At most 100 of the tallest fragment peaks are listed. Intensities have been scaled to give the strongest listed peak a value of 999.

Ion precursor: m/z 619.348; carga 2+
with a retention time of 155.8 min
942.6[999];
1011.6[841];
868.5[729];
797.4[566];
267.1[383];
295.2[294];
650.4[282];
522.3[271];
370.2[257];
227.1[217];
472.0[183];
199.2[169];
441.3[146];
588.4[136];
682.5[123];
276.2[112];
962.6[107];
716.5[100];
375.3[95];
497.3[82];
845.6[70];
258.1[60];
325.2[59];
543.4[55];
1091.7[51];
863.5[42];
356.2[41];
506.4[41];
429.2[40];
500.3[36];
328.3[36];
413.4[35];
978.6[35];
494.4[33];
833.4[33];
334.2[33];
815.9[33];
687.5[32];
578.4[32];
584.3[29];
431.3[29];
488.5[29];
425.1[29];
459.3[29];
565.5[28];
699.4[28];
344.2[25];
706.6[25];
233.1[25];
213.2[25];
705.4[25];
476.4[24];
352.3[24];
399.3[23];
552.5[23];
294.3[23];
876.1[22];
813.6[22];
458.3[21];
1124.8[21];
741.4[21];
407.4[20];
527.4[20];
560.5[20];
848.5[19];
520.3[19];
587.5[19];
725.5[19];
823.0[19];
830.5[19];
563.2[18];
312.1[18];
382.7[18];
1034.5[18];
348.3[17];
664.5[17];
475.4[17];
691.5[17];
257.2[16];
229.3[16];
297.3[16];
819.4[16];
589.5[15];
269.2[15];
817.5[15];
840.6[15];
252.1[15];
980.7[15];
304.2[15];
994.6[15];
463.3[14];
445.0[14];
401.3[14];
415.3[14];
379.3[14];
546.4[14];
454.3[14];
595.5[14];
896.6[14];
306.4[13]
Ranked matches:
1. LLE[+14.0157]AFQFVEK	strong, 90%
Chemical formula: C60H92N12O16
Cleavages seen: 9 of 9
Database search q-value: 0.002
Order taken from the database: none
Peak annotations: 199.2 a2 | 227.1 b2 | 276.2 y2 | 352.3 b3-H2O | 370.2 b3 | 375.3 y3 | 399.3 y6++ | 413.4 a4 | 441.3 b4 | 497.3 y8-H2O++ | 506.4 y8++ | 522.3 y4 | 588.4 b5 | 589.5 b5 iso1 | 650.4 y5 | 699.4 b6-NH3 | 716.5 b6 | 797.4 y6 | 845.6 b7-H2O | 863.5 b7 | 868.5 y7 | 962.6 b8 | 1011.6 y8 | 1091.7 b9 | 1124.8 y9

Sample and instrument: The sample under study is from Leishmania donovani. Sample details: strain: HU3; material: promastigote cells; time: mid-logarithmic growth phase; medium: RPMI with 10% fetal bovine serum and hemin. Proteins were cut into peptides with trypsin. The mass spectrometer was LTQ Orbitrap Velos. MS2 resolution: low (0.5 m/z tolerance).